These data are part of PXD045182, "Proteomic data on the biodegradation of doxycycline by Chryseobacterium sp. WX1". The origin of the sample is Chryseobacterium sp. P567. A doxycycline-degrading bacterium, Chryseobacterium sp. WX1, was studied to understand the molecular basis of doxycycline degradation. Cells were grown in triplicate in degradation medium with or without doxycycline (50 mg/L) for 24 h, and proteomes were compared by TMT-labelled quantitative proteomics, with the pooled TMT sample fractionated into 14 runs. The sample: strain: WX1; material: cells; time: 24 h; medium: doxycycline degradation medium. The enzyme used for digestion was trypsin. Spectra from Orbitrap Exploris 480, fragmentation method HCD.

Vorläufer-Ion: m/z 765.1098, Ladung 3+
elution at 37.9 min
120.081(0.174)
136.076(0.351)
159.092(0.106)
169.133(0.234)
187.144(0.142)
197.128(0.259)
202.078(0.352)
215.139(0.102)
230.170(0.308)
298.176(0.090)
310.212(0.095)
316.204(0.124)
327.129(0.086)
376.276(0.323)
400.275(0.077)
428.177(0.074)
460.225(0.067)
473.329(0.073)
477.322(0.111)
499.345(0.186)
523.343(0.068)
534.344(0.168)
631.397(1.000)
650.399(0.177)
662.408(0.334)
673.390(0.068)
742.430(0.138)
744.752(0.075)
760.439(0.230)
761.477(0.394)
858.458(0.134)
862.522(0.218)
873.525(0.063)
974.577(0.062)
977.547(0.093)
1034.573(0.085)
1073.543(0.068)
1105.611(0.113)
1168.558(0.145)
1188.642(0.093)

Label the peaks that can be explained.
376.276: y1+, 477.322: y2+, 534.344: y3+, 631.397: y4+, 316.204: y4++, 760.439: y5+, 873.525: y6+, 974.577: y7+, 400.275: b2+, 499.345: b3+, 662.408: b4+, 761.477: b5+, 862.522: b6+, 977.547: b7+, 1034.573: b8+, 1105.611: b9+, 742.430: y5-H2O+, 1188.642: b10-H2O+, 187.144: internal TL-CO, 197.128: internal TL-H2O, 215.139: internal TL, 136.076: imm Y, 230.170: tag ion

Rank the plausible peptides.
(tmt)-GLVYVTN(deam)GATLTIEPGTK(tmt) (confidence 99%)

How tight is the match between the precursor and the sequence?
That is an error of +4.1 ppm, since the calculated m/z is 765.1067.